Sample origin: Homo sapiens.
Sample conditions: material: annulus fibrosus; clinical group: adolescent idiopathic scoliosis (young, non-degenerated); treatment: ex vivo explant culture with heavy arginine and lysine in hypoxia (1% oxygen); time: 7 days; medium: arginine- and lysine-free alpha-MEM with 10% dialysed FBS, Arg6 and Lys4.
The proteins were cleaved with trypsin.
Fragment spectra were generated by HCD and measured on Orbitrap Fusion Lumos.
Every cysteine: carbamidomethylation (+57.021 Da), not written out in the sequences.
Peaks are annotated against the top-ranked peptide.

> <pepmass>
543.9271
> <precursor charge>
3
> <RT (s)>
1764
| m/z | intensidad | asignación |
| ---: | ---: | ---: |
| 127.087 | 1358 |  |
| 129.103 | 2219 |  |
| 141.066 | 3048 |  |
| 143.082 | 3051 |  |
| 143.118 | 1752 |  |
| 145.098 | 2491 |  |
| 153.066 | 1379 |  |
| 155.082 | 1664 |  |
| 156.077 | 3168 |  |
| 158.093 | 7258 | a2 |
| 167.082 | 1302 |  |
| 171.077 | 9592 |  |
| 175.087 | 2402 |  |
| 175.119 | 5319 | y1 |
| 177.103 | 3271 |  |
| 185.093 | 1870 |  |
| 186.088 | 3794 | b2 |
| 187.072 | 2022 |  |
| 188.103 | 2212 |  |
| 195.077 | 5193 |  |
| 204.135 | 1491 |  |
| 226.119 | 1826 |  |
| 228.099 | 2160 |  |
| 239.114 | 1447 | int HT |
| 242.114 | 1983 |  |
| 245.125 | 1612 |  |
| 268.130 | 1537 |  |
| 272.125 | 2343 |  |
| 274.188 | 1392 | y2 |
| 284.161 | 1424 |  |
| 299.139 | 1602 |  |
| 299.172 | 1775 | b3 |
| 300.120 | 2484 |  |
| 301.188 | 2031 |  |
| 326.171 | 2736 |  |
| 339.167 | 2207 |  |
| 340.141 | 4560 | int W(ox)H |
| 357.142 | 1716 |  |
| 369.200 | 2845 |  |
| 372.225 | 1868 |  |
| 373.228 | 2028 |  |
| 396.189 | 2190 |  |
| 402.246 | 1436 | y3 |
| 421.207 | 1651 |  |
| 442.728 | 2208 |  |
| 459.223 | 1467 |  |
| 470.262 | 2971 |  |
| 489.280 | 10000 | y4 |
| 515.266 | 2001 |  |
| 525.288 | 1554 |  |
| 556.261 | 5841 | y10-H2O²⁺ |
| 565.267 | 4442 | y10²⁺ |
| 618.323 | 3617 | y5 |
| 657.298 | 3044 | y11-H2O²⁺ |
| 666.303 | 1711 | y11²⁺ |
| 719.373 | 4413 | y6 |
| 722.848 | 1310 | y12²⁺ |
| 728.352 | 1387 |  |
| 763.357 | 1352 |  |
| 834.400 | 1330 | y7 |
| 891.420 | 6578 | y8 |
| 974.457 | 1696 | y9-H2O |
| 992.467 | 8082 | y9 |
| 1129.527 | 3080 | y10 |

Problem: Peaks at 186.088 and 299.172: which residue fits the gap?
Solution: That is a gap of 113.084, so it matches leucine or isoleucine (L/I) (residue mass 113.084).

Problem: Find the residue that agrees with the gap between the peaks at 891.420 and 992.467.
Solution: Measured gap 101.047 versus residue mass 101.048: a match to threonine (T).

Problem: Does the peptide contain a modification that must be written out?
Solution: Yes, record oxidation on W4.

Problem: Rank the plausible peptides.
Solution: NALW(ox)HTGDTESQVR
How sure: 90%

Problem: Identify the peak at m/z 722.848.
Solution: The signal at m/z 722.848 is annotated y12²⁺: the last 12 residues (LWHTGDTESQVR), charge 2+.

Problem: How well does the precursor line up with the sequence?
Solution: Expected m/z 543.9254; deviation +3.2 ppm.

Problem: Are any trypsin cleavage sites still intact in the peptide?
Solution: The peptide contains none.